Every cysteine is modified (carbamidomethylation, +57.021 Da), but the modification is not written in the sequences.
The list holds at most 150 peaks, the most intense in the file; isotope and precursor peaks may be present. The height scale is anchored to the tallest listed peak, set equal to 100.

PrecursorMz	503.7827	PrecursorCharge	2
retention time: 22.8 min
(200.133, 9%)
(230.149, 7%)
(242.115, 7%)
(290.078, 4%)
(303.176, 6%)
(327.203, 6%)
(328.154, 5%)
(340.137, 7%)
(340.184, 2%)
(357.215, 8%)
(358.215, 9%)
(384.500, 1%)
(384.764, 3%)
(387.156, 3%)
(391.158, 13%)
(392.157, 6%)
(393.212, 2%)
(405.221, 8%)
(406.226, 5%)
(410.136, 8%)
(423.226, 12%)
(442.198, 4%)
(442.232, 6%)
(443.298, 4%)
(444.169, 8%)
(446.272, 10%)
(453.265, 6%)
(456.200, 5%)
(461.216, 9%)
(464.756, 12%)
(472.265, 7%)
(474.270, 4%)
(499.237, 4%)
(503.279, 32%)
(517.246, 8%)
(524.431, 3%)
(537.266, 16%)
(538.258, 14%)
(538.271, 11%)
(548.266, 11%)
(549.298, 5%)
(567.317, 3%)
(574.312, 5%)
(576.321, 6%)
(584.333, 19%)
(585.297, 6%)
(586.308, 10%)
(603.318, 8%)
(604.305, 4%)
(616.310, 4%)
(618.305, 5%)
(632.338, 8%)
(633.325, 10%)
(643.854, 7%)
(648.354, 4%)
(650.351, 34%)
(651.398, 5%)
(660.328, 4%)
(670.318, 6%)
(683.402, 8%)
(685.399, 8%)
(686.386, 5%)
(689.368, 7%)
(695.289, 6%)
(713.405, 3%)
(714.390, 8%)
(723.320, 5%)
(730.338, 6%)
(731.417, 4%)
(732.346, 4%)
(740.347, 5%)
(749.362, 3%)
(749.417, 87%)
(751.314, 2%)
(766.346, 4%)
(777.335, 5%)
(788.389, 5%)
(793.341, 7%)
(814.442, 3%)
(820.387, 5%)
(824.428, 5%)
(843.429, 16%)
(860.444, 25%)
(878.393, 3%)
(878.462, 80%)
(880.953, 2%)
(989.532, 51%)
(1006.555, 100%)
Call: KEVINFEK
Assignment confidence: 99%
Error: +1.3 ppm | Intensity explained: 52% | Bonds covered: 7 of 7 | Source protein: GTPase HflX (hflX, A0A1J7BV49) | Location: 4-11 | Taxon: Flavobacterium johnsoniae | Precursor neutral mass: 1005.551 Da
What each peak is: 230.149 [a2], 327.203 [VIN internal], 340.184 [b3-NH3], 357.215 [b3], 391.158 [NFE internal], 423.226 [y3], 453.265 [b4-NH3], 474.270 [VINF internal], 537.266 [y4], 538.271 [y4 13C], 567.317 [b5-NH3], 584.333 [b5], 632.338 [y5-H2O], 633.325 [y5-NH3], 650.351 [y5], 713.405 [b6-H2O], 714.390 [b6-NH3], 731.417 [b6], 749.417 [y6], 843.429 [b7-NH3], 860.444 [b7], 878.462 [y7], 1006.555 [precursor]

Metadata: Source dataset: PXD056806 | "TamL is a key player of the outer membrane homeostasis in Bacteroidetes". Organism of origin: Flavobacterium johnsoniae. Sample conditions: medium: CYE medium. The proteins had been digested by trypsin. Tandem mass spectra were obtained on timsTOF Pro.